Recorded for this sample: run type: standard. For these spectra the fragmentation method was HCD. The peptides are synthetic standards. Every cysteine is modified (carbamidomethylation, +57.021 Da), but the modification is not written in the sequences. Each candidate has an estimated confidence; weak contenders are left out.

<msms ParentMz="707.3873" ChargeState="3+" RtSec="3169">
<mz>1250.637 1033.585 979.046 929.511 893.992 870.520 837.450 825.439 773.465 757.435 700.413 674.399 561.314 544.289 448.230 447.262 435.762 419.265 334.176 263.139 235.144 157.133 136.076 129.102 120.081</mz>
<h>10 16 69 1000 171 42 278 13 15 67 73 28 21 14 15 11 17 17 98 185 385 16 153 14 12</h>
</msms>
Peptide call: YVAICNPLRYPVLISWR, probability 0.99
Precursor mass error: -0.0 ppm
Measured neutral mass: 2119.140 Da
Order taken from the database: P7-R9, S15-R17
Fragment matches: 929.51 = y15 2+, 235.14 = a2, 837.45 = y13 2+, 263.14 = b2, 893.99 = y14 2+, 136.08 = imm(Y), 334.18 = b3, 700.41 = y11 2+, 979.05 = y16 2+, 757.44 = y12 2+, 870.52 = y7, 674.40 = y5, 561.31 = y4, 435.76 = y7 2+, 419.27 = a4, 1033.59 = y8, 773.47 = y6, 448.23 = y3, 544.29 = b9 2+, 447.26 = b4, 1250.64 = b10